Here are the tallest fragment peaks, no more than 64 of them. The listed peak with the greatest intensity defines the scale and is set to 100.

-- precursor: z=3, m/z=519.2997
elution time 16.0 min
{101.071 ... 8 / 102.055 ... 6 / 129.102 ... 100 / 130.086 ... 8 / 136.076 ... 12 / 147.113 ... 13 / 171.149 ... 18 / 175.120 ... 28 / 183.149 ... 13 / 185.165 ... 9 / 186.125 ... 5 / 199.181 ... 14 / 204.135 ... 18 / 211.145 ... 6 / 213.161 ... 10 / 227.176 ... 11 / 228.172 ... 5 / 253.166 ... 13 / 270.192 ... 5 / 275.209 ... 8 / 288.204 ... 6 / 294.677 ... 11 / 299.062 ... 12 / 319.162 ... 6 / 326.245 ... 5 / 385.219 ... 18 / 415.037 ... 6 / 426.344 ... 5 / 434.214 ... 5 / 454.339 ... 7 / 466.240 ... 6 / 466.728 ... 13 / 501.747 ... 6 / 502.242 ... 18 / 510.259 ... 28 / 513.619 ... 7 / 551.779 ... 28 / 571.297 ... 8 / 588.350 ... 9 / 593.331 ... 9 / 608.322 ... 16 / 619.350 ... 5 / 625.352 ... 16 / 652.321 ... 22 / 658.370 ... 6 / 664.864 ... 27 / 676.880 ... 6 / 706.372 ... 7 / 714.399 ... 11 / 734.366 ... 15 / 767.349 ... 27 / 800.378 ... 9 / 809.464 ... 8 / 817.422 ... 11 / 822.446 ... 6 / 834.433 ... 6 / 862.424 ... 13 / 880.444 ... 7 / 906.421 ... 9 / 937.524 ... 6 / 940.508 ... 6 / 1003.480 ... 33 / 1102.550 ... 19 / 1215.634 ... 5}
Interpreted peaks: 147.113: y1+ +K | 204.135: y2+ +G | 319.162: y3+ +D | 588.350: y5+ +IR | 294.677: y5++ | 817.422: y7+ +ND | 1003.480: y9+ +GE | 502.242: y9++ | 1102.550: y10+ +V | 551.779: y10++ | 1215.634: y11+ +I | 608.322: y11++ | 664.864: y12++ +L | 714.399: y13++ +V | 228.172: b2+ +KV | 454.339: b4+ +LI | 676.880: b12++ | 129.102: y1-H2O+ | 130.086: y1-NH3+ | 186.125: y2-H2O+ | 211.145: b2-NH3+ | 426.344: a4+ | 513.619: precursor-NH3+++ | 326.245: int(VLI) | 102.055: imm. E
Peptide matches: {"KVLIVGENDIRDGK": "confident"}
Molecular formula: C67H118N20O22
Calculated monoisotopic mass: 1554.8730 Da
Mass error: +2.8 ppm
Matched intensity: 47%
Cleavages seen: 10 of 13
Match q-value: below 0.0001
Measured neutral mass: 1554.877 Da
Likely also present: IRDWYQR/2 at m/z 518.77, with 175.120: y1+ | 270.192: b2+ | 385.219: b3+ | 466.240: y3+ | 571.297: b4+ | 652.321: y4+ | 734.366: b5+ | 767.349: y5+ | 862.424: b6+

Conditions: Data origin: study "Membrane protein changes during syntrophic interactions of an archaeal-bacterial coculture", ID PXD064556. Species in the dataset: Nitratidesulfovibrio vulgaris str. Hildenborough and Methanococcus maripaludis S2. Sample conditions: treatment: monoculture; material: whole cells; medium: CCMA medium, anaerobic, 37 °C; time: stationary phase. Digestion: trypsin. Precursors were fragmented using HCD; instrument: Orbitrap Exploris 480.